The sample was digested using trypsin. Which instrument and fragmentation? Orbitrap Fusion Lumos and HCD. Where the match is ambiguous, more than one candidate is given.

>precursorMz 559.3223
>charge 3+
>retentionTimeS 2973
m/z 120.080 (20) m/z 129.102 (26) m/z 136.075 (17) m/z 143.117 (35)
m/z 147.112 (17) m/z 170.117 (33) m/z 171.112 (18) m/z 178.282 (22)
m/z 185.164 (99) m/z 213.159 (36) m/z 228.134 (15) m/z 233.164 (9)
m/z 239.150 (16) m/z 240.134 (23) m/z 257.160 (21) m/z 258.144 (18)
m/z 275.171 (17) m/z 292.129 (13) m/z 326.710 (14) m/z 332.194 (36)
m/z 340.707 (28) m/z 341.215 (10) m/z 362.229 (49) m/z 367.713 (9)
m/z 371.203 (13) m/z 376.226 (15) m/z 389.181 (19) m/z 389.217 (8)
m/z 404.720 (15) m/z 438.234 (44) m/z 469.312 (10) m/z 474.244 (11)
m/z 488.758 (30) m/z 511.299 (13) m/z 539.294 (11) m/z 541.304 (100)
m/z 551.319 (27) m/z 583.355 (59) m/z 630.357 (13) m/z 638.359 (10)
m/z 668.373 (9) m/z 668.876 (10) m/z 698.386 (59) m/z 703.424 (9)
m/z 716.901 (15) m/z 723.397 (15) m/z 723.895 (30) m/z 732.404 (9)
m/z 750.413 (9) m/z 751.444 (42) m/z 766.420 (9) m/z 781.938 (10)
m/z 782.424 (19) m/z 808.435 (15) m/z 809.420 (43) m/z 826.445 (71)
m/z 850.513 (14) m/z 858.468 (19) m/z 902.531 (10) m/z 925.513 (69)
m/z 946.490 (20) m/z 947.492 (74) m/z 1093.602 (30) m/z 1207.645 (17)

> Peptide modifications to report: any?
No modification to report.

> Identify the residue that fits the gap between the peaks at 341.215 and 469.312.
A difference of 128.097 is observed; it matches lysine (K), residue mass 128.095.

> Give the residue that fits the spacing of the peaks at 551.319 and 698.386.
Observed 147.067, residue mass 147.068, matched to phenylalanine (F).

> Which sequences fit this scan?
LVQKNPAVQFLYQK
Confidence: 99%

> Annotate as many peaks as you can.
120.080 = immonium F, 129.102 = y1-H2O, 136.075 = immonium Y, 143.117 = internal AV-CO, 147.112 = y1, 171.112 = internal AV, 185.164 = a2, 213.159 = b2, 228.134 = internal VQ, 257.160 = y2-H2O, 258.144 = y2-NH3, 275.171 = y2, 292.129 = internal YQ, 332.194 = b6-NH3^2, 340.707 = b6^2, 341.215 = b3, 367.713 = b7-NH3^2, 371.203 = internal QKN, 376.226 = b7^2, 389.217 = internal QFL, 438.234 = y3, 469.312 = b4, 551.319 = y4, 583.355 = b5, 668.373 = y11^2, 668.876 = y11^2 M+1, 698.386 = y5, 723.895 = y12-NH3^2, 732.404 = y12^2, 751.444 = b7, 781.938 = y13^2, 809.420 = y6-NH3, 826.445 = y6, 850.513 = b8, 925.513 = y7, 1093.602 = y9, 1207.645 = y10

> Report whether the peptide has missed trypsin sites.
Missed after K4; count 1.

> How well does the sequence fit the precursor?
Against the calculated m/z of 559.3225, the error is -0.4 ppm.